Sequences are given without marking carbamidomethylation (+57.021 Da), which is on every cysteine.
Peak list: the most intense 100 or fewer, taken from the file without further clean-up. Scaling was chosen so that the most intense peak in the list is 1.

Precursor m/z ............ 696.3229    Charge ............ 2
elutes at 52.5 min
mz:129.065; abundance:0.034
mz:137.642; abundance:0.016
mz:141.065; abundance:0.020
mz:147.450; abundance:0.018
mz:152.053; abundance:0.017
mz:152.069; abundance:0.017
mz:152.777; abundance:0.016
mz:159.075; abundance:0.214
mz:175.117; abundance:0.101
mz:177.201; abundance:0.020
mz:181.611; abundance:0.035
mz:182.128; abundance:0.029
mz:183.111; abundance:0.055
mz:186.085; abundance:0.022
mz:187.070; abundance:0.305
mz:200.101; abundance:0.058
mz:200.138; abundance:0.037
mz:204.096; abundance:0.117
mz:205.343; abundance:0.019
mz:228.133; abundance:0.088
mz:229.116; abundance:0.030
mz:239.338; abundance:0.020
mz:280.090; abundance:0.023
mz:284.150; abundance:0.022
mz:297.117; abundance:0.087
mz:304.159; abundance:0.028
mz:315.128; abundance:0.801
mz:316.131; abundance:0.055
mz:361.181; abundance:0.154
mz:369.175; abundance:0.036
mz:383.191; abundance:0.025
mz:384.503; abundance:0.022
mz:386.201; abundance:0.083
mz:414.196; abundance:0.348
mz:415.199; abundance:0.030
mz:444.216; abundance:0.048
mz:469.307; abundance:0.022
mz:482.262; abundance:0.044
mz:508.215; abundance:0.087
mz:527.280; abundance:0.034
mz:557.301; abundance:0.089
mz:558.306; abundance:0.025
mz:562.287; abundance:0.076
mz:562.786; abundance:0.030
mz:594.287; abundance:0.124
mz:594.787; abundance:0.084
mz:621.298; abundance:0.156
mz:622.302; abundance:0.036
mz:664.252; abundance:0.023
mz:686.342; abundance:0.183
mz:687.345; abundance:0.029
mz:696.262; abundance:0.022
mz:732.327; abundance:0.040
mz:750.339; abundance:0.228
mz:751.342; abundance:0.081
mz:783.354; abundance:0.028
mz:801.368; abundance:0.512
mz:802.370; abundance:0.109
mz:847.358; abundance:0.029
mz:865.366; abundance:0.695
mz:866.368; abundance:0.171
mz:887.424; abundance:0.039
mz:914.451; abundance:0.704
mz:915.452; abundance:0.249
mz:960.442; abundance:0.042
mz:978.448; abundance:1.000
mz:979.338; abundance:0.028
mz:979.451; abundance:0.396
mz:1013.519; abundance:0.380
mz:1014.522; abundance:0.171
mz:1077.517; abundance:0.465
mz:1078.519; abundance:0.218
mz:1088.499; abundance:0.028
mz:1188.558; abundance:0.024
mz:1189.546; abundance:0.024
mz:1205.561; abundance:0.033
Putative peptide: DAQVLDELM[+15.9949]GER - 0.99
Modifications: oxidation on M9 | Error: -6.2 ppm | Matched intensity: 90% | Observed mass: 1390.631 Da
Interpreted peaks: 159.075 [a2], 175.117 [y1], 187.070 [b2], 200.101 [internal AQ], 200.138 [internal QV-CO], 228.133 [internal QV], 229.116 [internal LD], 297.117 [b3-H2O], 304.159 [y2], 315.128 [b3], 316.131 [b3 iso1], 361.181 [y3], 386.201 [a4], 414.196 [b4], 415.199 [b4 iso1], 444.216 [y4-CH4SO], 508.215 [y4], 527.280 [b5], 557.301 [y5-CH4SO], 558.306 [y5-CH4SO iso1], 594.287 [y10-H2O(2+)], 594.787 [y10-H2O(2+) iso1], 621.298 [y5], 622.302 [y5 iso1], 686.342 [y6-CH4SO], 687.345 [y6-CH4SO iso1], 732.327 [y6-H2O], 750.339 [y6], 751.342 [y6 iso1], 801.368 [y7-CH4SO], 802.370 [y7-CH4SO iso1], 847.358 [y7-H2O], 865.366 [y7], 866.368 [y7 iso1], 914.451 [y8-CH4SO], 915.452 [y8-CH4SO iso1], 960.442 [y8-H2O], 978.448 [y8], 979.451 [y8 iso1], 1013.519 [y9-CH4SO], 1014.522 [y9-CH4SO iso1], 1077.517 [y9], 1078.519 [y9 iso1], 1188.558 [y10-NH3]

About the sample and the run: Enzyme: trypsin. Mass spectrometer: Orbitrap Fusion Lumos. Fragmentation method: HCD.